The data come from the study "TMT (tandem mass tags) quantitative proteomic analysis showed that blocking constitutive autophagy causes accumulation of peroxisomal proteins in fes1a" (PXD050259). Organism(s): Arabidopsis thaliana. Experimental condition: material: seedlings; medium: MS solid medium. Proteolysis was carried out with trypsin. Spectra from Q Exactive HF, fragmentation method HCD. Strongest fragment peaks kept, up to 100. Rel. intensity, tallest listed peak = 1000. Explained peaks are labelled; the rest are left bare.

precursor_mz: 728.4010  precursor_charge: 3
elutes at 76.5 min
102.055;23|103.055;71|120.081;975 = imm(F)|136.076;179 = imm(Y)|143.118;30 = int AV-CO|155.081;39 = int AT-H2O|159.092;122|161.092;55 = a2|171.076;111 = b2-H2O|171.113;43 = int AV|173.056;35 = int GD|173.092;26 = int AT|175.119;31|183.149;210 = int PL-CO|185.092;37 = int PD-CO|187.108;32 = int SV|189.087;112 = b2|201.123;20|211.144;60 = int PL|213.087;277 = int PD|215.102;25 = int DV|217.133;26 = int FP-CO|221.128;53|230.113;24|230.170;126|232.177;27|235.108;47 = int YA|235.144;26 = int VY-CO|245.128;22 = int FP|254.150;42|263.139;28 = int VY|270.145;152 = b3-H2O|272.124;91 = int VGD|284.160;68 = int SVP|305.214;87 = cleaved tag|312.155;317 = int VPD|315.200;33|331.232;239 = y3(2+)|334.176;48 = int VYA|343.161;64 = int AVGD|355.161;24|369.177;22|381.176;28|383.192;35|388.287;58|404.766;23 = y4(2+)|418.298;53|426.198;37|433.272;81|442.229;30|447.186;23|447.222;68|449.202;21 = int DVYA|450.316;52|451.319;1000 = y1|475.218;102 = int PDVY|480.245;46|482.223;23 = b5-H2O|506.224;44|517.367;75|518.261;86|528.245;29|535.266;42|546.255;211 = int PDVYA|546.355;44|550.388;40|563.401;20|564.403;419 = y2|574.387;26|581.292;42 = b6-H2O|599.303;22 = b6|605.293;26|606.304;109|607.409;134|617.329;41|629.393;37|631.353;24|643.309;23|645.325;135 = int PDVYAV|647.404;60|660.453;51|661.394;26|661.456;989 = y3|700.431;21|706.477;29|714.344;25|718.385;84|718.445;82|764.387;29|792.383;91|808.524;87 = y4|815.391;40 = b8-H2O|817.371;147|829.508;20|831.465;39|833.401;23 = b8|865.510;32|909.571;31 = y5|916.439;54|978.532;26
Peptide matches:
1. TSVPDVYAVGDVATFPLK[TMTpro] [90%]
Formula: C95[13C]7H160N20[15N]2O30
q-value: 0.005
Protein match: Monodehydroascorbate reductase 1, peroxisomal (MDAR1, Q9LFA3)
Species: Arabidopsis thaliana
Precursor neutral mass: 2182.181 Da